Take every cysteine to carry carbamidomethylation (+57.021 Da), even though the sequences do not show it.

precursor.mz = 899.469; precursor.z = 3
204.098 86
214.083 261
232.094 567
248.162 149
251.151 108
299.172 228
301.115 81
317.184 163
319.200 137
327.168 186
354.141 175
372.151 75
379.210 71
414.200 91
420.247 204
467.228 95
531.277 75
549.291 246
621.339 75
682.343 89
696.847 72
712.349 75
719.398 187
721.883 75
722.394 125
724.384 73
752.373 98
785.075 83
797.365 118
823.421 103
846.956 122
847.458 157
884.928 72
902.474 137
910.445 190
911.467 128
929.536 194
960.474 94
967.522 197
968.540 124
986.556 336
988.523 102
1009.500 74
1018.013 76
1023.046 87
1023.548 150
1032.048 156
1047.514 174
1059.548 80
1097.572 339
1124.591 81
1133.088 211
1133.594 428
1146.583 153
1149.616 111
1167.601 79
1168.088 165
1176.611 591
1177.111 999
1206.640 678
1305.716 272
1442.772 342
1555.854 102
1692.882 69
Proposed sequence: SGSISAMELQHLHVGYGPLGIETATK (99%)
Modified residues: none
Molecular formula: C118H190N32O38S
Explained intensity: 76%
Bonds covered: 20 of 25
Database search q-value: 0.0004
Precursor neutral mass: 2695.385 Da
Order not fixed by the main ion series: S1-S3, L9-Q10, P18-L19, T25-K26
Fragment matches: 204.098 (a3); 214.083 (b3-18); 232.094 (b3); 248.162 (y2); 251.151 (internal HL); 319.200 (y3); 327.168 (b4-18); 379.210 (internal LQH); 414.200 (b5-18); 420.247 (y4); 531.277 (y5-18); 549.291 (y5); 719.398 (y7); 721.883 (y14^2+); 846.956 (y16^2+); 847.458 (y16^2+ iso1); 902.474 (y17-17^2+); 929.536 (y9); 967.522 (y18^2+); 968.540 (y10-18); 986.556 (y10); 1009.500 (b20-17^2+); 1018.013 (b20^2+); 1023.046 (y19-18^2+); 1023.548 (y19-17^2+); 1032.048 (y19^2+); 1097.572 (y20^2+); 1124.591 (y21-17^2+); 1133.088 (y21^2+); 1133.594 (y21^2+ iso1); 1149.616 (y11); 1167.601 (y22-18^2+); 1168.088 (y22-17^2+); 1176.611 (y22^2+); 1177.111 (y22^2+ iso1); 1206.640 (y12); 1305.716 (y13); 1442.772 (y14); 1555.854 (y15)

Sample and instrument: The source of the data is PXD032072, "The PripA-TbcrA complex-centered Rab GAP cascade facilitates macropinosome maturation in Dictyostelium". organism=Dictyostelium discoideum. The study identifies the PripA-TbcrA complex acting as a Rab GAP cascade during macropinosome maturation in Dictyostelium. Proteins bound to PripA-GFP were pulled down with anti-GFP beads, separated by SDS-PAGE, and each lane was cut into three slices for LC-MS/MS. Protease used: trypsin. The measurements used Q Exactive as the mass spectrometer and HCD for fragmentation.